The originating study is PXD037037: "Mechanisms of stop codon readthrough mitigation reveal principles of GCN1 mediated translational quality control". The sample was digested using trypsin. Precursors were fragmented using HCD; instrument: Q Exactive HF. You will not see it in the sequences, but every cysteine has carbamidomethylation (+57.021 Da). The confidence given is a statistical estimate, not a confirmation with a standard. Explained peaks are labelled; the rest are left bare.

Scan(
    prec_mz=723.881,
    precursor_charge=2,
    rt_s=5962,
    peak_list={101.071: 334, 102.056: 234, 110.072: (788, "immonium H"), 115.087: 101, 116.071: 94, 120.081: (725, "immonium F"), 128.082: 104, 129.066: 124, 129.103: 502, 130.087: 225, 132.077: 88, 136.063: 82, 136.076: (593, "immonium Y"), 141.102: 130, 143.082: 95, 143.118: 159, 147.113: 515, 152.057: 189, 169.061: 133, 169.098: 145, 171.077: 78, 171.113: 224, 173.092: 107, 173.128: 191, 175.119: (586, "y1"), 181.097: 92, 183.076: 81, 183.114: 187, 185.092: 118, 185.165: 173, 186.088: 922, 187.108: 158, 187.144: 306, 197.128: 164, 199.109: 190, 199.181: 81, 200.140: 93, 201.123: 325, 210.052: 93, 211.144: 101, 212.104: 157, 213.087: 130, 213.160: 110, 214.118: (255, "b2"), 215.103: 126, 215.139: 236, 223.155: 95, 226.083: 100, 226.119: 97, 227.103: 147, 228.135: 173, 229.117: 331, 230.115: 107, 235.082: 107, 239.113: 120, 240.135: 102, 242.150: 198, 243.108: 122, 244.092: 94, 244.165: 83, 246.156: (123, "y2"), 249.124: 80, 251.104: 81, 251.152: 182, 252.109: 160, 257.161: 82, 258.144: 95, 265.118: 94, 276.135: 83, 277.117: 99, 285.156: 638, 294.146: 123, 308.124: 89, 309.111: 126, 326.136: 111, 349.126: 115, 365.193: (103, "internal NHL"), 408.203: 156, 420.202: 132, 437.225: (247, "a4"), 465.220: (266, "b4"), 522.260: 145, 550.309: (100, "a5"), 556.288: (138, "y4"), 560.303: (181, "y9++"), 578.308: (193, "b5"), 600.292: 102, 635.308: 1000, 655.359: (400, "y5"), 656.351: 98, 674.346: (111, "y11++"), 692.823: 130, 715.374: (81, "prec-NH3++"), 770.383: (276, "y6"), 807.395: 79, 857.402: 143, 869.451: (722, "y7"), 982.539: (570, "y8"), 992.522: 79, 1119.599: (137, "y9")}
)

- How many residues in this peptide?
  Residues: 12.

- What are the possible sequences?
  VNNHLVDVFYAR, probability 99%

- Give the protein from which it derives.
  Nucleolin homolog 1 (nucl-1, O45181, Caenorhabditis elegans), residues 701 to 712.

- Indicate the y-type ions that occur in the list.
  y1, y2, y4, y5, y6, y7, y8, y9 and y11.

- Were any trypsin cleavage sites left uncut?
  Count: 0.